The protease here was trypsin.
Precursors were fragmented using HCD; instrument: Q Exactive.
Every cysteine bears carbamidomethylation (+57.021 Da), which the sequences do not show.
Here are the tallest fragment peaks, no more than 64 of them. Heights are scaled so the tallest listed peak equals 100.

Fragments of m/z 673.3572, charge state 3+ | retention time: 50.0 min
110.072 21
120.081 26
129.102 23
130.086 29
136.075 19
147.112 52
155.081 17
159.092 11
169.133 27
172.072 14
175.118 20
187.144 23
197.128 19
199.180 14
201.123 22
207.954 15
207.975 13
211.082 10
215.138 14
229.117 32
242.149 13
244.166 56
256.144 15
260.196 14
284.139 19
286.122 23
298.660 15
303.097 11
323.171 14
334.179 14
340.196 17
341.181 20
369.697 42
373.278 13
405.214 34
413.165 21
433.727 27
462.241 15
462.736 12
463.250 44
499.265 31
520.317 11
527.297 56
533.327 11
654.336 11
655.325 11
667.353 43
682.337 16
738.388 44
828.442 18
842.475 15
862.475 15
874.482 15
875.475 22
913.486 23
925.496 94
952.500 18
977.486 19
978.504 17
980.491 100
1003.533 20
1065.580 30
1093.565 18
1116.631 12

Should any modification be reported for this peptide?
The answer is no.

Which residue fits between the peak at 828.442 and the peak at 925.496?
Taking the difference yields 97.054, in agreement with proline (P), residue mass 97.053.

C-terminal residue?
Lysine [K].

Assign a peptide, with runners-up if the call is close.
RAEAAPAAAGGGLPGMLPWPK
Estimated probability: 0.99

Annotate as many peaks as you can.
980.49 b12
925.50 y8
244.17 y2
527.30 y4
147.11 y1
738.39 b8
463.25 y8^2
667.35 b7
369.70 b8^2
405.21 b9^2
499.27 b5
1065.58 a13
130.09 y1-17
433.73 b10^2
286.12 PGM internal
129.10 y1-18
284.14 PW internal
1093.57 b13
952.50 a12
828.44 y7
155.08 PG internal
682.34 PGMLPW internal
462.24 b11^2
298.66 b6^2
256.14 PW-28 internal
172.07 GGG internal
334.18 b7^2
159.09 imm. W

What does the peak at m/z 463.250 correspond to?
The ion y8^2 accounts for m/z 463.250: the last 8 residues (PGMLPWPK), charge 2+.

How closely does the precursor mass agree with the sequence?
m/z calculated: 673.3595. Resulting error: -3.5 ppm.

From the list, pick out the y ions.
y1, y2, y4, y7 and y8.